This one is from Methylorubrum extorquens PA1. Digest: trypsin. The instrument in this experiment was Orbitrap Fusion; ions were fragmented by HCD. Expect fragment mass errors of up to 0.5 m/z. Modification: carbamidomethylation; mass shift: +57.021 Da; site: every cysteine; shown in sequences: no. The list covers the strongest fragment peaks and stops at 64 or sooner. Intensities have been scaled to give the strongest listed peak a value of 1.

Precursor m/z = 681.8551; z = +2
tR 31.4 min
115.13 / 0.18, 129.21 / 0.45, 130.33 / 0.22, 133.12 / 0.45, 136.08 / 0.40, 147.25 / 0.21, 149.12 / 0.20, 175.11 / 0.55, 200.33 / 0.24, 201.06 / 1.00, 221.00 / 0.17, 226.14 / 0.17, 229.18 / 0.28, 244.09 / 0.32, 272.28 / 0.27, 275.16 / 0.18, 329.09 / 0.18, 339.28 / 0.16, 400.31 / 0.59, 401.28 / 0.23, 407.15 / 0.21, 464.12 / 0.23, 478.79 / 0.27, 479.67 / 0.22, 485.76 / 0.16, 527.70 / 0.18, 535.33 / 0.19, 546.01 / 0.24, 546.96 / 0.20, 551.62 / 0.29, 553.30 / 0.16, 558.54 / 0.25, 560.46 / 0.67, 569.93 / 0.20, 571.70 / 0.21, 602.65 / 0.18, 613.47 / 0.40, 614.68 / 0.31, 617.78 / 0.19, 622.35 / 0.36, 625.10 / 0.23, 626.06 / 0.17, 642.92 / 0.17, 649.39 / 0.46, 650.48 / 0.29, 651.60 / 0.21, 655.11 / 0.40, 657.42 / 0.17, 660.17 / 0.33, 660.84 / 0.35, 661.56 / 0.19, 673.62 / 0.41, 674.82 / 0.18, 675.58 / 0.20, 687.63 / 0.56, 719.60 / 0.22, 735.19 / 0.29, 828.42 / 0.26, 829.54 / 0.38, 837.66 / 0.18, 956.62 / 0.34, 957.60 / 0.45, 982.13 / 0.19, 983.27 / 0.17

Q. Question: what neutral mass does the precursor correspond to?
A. The calculation (m/z − 1.00728) × 2 returns 1361.696 Da.

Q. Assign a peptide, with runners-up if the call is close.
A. [+43.0058]-AEYGASQPLKGAK
Estimated probability: 85%
Other possibilities: none of these (confidence 15%)

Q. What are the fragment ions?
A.
- y1, 147.25
- y3, 275.16
- y6, 613.47
- y8, 828.42
- y10, 956.62
- y10++, 478.79
- y11++, 560.46
- y12++, 625.10
- b1, 115.13
- b2, 244.09
- b3, 407.15
- b4, 464.12
- b5, 535.33
- b6, 622.35
- y1-H2O, 129.21
- b2-H2O, 226.14
- immonium Y, 136.08

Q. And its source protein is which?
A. Adenosylhomocysteinase (ahcY, A9VYP7), residues 37 to 49.

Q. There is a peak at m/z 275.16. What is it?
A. The peak at m/z 275.16 belongs to y3, i.e. the last 3 residues (GAK), charge 1+.

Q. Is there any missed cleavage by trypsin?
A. Total missed: 1 (after K10).

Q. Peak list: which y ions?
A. y1, y3, y6, y8, y10, y11 and y12.